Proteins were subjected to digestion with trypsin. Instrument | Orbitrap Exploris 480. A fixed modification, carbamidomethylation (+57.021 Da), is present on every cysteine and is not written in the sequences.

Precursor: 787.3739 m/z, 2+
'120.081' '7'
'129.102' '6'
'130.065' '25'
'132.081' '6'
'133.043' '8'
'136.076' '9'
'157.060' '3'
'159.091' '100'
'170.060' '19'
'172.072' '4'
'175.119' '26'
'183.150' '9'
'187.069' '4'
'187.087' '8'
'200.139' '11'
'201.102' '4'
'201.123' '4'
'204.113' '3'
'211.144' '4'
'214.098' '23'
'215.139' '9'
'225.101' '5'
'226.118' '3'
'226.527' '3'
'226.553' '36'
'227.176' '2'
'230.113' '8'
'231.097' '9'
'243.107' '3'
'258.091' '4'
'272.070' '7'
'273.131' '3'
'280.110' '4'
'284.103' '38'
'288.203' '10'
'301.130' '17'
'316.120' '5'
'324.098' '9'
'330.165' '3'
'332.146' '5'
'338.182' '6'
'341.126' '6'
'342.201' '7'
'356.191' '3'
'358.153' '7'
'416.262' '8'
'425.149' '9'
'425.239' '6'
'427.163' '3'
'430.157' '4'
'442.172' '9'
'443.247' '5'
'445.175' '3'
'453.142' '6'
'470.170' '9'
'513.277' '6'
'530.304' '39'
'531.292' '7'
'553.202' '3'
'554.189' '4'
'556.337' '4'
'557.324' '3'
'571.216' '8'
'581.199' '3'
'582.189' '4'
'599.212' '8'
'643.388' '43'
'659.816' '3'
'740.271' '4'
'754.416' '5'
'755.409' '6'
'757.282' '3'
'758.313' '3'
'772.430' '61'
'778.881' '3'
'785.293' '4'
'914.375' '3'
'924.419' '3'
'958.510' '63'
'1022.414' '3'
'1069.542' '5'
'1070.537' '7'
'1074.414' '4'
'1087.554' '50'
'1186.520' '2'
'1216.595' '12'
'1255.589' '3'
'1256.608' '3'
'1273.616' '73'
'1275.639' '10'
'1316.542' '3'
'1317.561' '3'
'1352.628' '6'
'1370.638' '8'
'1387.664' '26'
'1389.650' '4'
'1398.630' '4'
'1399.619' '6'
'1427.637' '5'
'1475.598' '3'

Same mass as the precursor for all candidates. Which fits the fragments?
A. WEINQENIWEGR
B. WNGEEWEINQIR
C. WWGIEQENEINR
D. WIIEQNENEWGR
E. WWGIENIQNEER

WNGEEWEINQIR, listed as B. A count of matched b and y ions gives 3 for A, 14 for B, 4 for C, 3 for D and 3 for E.

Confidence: firm
Fragment assignments:
* 175.119 = y1
* 288.203 = y2
* 416.262 = y3
* 530.304 = y4
* 643.388 = y5
* 772.430 = y6
* 958.510 = y7
* 1087.554 = y8
* 1216.595 = y9
* 1273.616 = y10
* 1387.664 = y11
* 301.130 = b2
* 358.153 = b3
* 1399.619 = b11
* 513.277 = y4-NH3
* 754.416 = y6-H2O
* 755.409 = y6-NH3
* 1069.542 = y8-H2O
* 1370.638 = y11-NH3
* 284.103 = b2-NH3
* 341.126 = b3-NH3
* 470.170 = b4-NH3
* 599.212 = b5-NH3
* 785.293 = b6-NH3
* 273.131 = a2
* 172.072 = internal NG
* 243.107 = internal NQ
* 356.191 = internal INQ
* 427.163 = internal EEW-H2O
* 430.157 = internal NGEE
* 445.175 = internal EEW
* 159.091 = immonium W